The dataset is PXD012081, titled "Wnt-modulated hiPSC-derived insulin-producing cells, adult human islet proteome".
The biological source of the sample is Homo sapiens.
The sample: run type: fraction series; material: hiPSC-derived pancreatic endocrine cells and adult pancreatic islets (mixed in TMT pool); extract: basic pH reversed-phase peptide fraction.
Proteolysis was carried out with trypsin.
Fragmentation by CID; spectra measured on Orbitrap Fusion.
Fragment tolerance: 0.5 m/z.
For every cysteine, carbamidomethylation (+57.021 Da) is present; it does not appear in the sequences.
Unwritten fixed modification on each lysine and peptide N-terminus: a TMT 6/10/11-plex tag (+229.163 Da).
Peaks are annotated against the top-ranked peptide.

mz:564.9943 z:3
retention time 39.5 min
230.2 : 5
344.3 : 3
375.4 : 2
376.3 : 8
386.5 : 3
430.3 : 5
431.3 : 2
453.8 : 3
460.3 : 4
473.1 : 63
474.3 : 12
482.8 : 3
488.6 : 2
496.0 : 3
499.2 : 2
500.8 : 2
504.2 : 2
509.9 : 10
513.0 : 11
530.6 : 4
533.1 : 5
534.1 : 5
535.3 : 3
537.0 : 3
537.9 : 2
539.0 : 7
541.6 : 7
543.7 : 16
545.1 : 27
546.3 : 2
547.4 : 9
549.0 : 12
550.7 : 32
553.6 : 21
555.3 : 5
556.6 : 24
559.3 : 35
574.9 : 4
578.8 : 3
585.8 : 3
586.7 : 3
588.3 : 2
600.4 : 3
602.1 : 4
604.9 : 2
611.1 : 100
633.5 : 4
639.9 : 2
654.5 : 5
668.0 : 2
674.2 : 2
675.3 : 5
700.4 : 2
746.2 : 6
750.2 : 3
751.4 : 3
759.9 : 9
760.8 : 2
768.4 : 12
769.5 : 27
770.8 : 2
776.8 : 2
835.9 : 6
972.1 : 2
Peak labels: y2 or b2 = 473.1 | b7++ or y7-H2O++ = 509.9 | y3 = 588.3 | y9++ or b9++ = 611.1 | y4 = 675.3
Plausible peptides:
* SRPSFTISDPK, probability 0.80